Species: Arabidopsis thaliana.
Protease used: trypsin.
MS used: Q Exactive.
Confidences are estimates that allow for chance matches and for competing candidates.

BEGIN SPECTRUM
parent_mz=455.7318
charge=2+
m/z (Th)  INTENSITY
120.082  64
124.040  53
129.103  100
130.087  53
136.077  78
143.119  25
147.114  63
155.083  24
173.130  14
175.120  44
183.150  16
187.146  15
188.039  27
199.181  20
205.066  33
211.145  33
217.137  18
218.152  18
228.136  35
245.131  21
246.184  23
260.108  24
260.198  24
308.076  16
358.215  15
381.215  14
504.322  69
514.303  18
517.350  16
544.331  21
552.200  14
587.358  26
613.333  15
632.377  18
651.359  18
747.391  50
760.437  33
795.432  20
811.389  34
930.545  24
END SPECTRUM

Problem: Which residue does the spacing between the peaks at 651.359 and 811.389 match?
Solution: With a residue mass of 160.031, cysteine (C) with carbamidomethylation matches the gap of 160.030.

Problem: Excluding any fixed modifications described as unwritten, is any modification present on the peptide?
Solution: Yes. Modification list: carbamidomethylation on C2 and oxidation on M3.

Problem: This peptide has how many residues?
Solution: It has 7 residues.

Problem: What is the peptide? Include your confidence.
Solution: VC[+57.0215]M[+15.9949]PFLK (confidence 99%)

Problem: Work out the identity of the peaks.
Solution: 147.114 [y1 +K], 260.198 [y2 +L], 504.322 [y4 +PF], 651.359 [y5 +M[+15.9949]], 811.389 [y6 +C[+57.0215]], 260.108 [b2 +VC[+57.0215]], 129.103 [y1-H2O], 130.087 [y1-NH3], 587.358 [y5-CH4SO], 747.391 [y6-CH4SO], 358.215 [internal PFL], 552.200 [internal C[+57.0215]M[+15.9949]PF], 120.082 [immonium F]

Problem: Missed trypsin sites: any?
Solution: Missed sites: 0.

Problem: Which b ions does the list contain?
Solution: b2.